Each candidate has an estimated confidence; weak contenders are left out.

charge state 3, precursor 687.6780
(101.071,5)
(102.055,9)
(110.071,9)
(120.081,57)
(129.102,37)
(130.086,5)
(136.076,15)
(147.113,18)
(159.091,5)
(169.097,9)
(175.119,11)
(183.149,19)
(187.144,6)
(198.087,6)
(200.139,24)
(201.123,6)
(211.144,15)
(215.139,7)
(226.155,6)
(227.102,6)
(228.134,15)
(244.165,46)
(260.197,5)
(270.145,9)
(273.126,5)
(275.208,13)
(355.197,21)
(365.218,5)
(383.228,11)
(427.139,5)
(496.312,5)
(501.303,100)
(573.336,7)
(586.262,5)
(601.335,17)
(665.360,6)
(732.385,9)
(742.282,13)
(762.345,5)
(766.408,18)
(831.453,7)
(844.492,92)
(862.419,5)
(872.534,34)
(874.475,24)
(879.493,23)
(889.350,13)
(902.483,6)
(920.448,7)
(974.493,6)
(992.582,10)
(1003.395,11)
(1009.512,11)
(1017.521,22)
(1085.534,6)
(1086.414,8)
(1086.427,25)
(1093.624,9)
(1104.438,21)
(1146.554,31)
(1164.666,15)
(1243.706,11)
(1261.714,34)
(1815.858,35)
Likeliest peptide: C[Carbamidomethyl]HESIDFNTLPFLSGVPK
Certainty: fairly high, 90%
Elemental formula: C93H141N23O28S; Monoisotopic mass: 2060.0037 Da; Matched intensity: 38%; Cleavages seen: 8 of 17; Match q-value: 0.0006; Precursor neutral mass: 2060.012 Da; Residues the ladder does not order: C1-E3, S4-D6, P11-V16
Marked peaks: 844.492 y8; 120.081 immonium F; 244.165 y2; 129.102 y1-H2O; 1086.427 b9-H2O; 1104.438 b9; 147.113 y1; 601.335 internal PFLSGV; 742.282 b6; 889.350 b7; 383.228 y4-NH3; 1003.395 b8; 102.055 immonium E; 110.071 immonium H; 226.155 y2-H2O; 130.086 y1-NH3; 427.139 b3; 365.218 y7-H2O++

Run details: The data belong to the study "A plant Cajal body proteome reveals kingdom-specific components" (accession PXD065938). The sample was taken from Nicotiana benthamiana. Sample details: material: leaf nuclear fractions and isolated Cajal bodies; extract: fluorescence-activated sorted nuclei and particles, crosslink reversed; method: label-free, Orbitrap Exploris 480, top20 HCD; pooled peak list. Digestion: trypsin. Note that fragments of known charge are reported as if singly charged.